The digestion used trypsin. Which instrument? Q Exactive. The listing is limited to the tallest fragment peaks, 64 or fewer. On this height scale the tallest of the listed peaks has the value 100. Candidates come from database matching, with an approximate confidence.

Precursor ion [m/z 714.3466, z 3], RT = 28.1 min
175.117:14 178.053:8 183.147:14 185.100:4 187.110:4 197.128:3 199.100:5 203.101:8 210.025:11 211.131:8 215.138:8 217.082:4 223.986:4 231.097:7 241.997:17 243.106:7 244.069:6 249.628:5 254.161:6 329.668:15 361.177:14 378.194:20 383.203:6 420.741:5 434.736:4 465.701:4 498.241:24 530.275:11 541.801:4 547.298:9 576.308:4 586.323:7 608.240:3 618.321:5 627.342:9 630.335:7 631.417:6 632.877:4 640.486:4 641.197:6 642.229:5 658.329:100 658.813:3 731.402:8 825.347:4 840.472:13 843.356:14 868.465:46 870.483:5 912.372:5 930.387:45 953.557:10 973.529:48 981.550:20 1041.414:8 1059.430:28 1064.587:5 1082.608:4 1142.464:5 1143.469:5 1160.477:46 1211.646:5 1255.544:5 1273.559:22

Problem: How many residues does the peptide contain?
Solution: The peptide is 18 residues long.

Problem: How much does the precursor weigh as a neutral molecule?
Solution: 2140.018 Da, found by subtracting 1.00728 from the m/z and multiplying the difference by 3.

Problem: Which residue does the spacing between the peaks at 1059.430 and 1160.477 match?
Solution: It works out to 101.047, which fits threonine (T) (residue mass 101.048).

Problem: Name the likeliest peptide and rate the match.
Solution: RPEFQPLLTESESEHGER (near certain, 99%)

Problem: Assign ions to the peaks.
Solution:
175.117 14 y1
178.053 8 none
183.147 14 none
185.100 4 none
187.110 4 none
197.128 3 int. LT-H2O
199.100 5 none
203.101 8 int. TE-CO
210.025 11 none
211.131 8 none
215.138 8 int. LT
217.082 4 int. ES
223.986 4 none
231.097 7 int. TE
241.997 17 none
243.106 7 none
244.069 6 none
249.628 5 none
254.161 6 b2
329.668 15 b5++
361.177 14 none
378.194 20 b6++
383.203 6 b3
420.741 5 none
434.736 4 b7++
465.701 4 y8++
498.241 24 y4
530.275 11 b4
541.801 4 b9++
547.298 9 none
576.308 4 none
586.323 7 none
608.240 3 none
618.321 5 none
627.342 9 none
630.335 7 a5
631.417 6 none
632.877 4 none
640.486 4 none
641.197 6 none
642.229 5 none
658.329 100 b5
658.813 3 none
731.402 8 none
825.347 4 y7-H2O
840.472 13 a7
843.356 14 y7
868.465 46 b7
870.483 5 none
912.372 5 y8-H2O
930.387 45 y8
953.557 10 a8
973.529 48 none
981.550 20 b8
1041.414 8 y9-H2O
1059.430 28 y9
1064.587 5 b9-H2O
1082.608 4 none
1142.464 5 y10-H2O
1143.469 5 y10-H2O M+1
1160.477 46 y10
1211.646 5 b10
1255.544 5 y11-H2O
1273.559 22 y11

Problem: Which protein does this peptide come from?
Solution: EPM2A-interacting protein 1 (Epm2aip1, Q8VEH5), residues 316 to 333.